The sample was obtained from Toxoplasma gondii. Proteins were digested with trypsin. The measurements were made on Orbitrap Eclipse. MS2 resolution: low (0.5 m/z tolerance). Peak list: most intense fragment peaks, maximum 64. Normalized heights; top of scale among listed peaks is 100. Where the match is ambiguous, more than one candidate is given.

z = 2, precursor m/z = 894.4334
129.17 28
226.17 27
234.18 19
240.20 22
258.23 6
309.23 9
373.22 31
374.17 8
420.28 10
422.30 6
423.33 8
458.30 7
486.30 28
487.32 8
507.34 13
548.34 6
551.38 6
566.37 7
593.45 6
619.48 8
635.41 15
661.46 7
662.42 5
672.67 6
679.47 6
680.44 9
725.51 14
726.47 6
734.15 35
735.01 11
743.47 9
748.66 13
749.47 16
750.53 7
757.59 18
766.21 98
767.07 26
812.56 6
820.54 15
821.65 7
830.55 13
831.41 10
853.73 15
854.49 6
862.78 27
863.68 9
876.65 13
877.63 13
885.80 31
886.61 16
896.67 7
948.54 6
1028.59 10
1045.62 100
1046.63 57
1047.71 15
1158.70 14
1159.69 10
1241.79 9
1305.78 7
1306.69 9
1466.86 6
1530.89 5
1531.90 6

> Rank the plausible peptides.
EKPQM[Oxidation]LPQANGASGESK, probability 0.99

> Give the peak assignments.
- 1045.62: y(11)
- 766.21: y(15)++
- 1046.63: y(11) M+1
- 885.80: prec-H2O++
- 129.17: y(1)-H2O
- 240.20: b(2)-H2O
- 234.18: y(2)
- 749.47: y(8)
- 635.41: y(7)
- 820.54: y(9)
- 1158.70: y(12)
- 725.51: b(6)-H2O
- 507.34: y(5)
- 1159.69: y(12) M+1
- 1028.59: y(11)-NH3
- 420.28: y(4)
- 743.47: b(6)
- 1305.78: y(13)
- 750.53: y(8) M+1
- 821.65: y(9) M+1
- 258.23: b(2)
- 1531.90: y(15) M+1
- 948.54: y(10)
- 812.56: a(7)
- 1530.89: y(15)

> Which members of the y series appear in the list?
y2, y4, y5, y7, y8, y9, y10, y11, y12, y13 and y15.